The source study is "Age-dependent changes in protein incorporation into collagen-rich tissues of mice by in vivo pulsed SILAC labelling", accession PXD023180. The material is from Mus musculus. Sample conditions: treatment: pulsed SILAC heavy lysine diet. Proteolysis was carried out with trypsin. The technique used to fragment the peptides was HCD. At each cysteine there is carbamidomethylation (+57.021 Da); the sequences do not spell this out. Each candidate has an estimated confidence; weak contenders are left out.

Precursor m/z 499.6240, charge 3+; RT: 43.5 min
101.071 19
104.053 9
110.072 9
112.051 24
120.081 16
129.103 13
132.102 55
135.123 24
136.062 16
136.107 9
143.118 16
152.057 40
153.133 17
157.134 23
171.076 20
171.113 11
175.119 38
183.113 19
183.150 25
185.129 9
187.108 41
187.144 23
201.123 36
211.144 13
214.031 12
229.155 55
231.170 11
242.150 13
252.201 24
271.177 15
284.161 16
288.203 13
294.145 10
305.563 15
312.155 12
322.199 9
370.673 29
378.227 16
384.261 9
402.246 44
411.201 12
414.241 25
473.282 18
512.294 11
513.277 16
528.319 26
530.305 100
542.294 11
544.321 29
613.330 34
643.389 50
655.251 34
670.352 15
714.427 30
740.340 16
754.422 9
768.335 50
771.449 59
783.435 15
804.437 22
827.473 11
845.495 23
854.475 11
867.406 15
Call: NDKALALGALQNIR
Confidence: 0.99
Calculated mass: 1495.8471 Da; Mass error: +2.1 ppm; Bonds covered: 9 of 13; Protein's organism: Mus musculus
Fragment matches: [(101.07, "Imm-Q"), (171.08, "b3-17(2+)"), (175.12, "y1"), (242.15, "internal-ALG"), (271.18, "y2-17"), (288.20, "y2"), (322.20, "y5(2+)"), (384.26, "internal-KALA"), (402.25, "y3"), (411.20, "b4-18"), (512.29, "y4-18"), (513.28, "y4-17"), (530.31, "y4"), (542.29, "b5"), (613.33, "b6"), (643.39, "y5"), (714.43, "y6"), (754.42, "y7-17"), (771.45, "y7"), (783.44, "b8"), (854.48, "b9")]